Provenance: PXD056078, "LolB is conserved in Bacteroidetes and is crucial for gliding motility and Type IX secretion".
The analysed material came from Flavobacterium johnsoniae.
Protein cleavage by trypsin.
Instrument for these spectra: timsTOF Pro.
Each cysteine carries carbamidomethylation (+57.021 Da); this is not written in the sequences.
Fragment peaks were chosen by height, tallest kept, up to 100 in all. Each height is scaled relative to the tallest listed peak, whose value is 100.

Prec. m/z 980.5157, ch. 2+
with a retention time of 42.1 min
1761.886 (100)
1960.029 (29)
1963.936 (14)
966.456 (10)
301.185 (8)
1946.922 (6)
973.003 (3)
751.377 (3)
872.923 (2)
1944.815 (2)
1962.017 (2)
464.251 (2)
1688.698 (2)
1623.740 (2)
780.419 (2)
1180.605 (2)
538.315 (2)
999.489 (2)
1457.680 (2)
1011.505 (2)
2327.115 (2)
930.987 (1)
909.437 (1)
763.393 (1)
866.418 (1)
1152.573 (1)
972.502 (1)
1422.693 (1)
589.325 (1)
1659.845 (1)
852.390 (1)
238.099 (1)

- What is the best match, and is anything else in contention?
    VVPLENQTITNWTYPGK (very strong)

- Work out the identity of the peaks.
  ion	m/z
y3	301.185
y4	464.251
y6	751.377
y8	966.456
y10	1180.605
y12	1422.693
y15	1761.886
y16^2+	930.987
b5	538.315
b7	780.419
b14	1659.845
y15-NH3^2+	872.923
b7-NH3	763.393
p	1960.029

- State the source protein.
  Uncharacterized protein (SAMN05444388_101455, A0A1M5GKD0), residues 227 to 243.

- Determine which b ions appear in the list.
  b5, b7 and b14.

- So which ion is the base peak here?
  The peak at m/z 1761.886 is assigned to y15, which represents the last 15 residues (PLENQTITNWTYPGK), charge 1+.

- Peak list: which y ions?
  y3, y4, y6, y8, y10, y12, y15 and y16.